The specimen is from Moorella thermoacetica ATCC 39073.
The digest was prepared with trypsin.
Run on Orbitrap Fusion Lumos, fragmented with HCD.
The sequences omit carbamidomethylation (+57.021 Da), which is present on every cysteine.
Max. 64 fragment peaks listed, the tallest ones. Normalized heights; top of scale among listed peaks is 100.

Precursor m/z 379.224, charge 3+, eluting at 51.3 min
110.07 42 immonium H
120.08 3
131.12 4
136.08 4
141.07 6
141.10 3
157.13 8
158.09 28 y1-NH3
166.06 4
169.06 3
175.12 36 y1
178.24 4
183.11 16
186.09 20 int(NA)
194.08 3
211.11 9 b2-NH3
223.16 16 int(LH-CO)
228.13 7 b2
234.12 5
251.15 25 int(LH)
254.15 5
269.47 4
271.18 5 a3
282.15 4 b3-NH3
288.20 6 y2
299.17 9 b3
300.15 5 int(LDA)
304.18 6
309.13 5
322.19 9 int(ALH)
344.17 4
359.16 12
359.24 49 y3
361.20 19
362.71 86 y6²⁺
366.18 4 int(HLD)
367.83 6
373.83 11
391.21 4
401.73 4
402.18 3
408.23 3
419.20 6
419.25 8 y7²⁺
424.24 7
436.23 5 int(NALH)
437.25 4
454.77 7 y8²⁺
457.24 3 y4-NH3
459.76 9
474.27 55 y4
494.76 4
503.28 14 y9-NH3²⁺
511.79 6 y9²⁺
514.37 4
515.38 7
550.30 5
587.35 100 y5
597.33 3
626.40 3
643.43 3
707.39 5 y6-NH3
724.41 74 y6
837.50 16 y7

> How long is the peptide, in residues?
A total of 10 residues.

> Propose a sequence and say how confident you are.
LNALHLDALR (almost certain)